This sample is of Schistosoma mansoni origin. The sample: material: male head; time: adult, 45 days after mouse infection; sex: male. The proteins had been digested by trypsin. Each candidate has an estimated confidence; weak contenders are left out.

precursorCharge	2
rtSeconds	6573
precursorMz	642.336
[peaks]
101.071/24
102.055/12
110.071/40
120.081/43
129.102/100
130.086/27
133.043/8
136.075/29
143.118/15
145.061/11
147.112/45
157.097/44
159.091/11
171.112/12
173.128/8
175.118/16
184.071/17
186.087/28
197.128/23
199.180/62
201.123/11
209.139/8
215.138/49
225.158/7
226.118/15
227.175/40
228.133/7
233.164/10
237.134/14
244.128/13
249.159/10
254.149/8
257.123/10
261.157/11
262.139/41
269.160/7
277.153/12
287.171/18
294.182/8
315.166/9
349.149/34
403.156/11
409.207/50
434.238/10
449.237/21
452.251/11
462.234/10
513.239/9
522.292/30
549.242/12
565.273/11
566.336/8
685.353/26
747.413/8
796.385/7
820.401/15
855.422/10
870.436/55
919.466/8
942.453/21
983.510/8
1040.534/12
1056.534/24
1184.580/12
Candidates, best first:
- VGSGLGQYLFDK | 99%
Monoisotopic mass: 1282.6558 Da
Intensity explained: 56%
Cleavages seen: 9 of 11
Neutral mass: 1282.657 Da
Stretches of unproven order: V1-G2, G6-Q7
What each peak is: 147.112: y(1) +K; 262.139: y(2) +D; 409.207: y(3) +F; 522.292: y(4) +L; 685.353: y(5) +Y; 870.436: y(7) +GQ; 983.510: y(8) +L; 1040.534: y(9) +G; 157.097: b(2) +VG; 244.128: b(3) +S; 130.086: y(1)-NH3; 796.385: y(6)-NH3; 226.118: b(3)-H2O; 129.102: a(2); 143.118: internal-GL-CO; 145.061: internal-GS; 171.112: internal-GL; 186.087: internal-GQ; 228.133: internal-GLG; 233.164: internal-LF-CO; 249.159: internal-YL-CO; 261.157: internal-LF; 277.153: internal-YL; 315.166: internal-GSGL; 349.149: internal-GQY; 462.234: internal-LGQY; 101.071: imm. Q; 120.081: imm. F; 136.075: imm. Y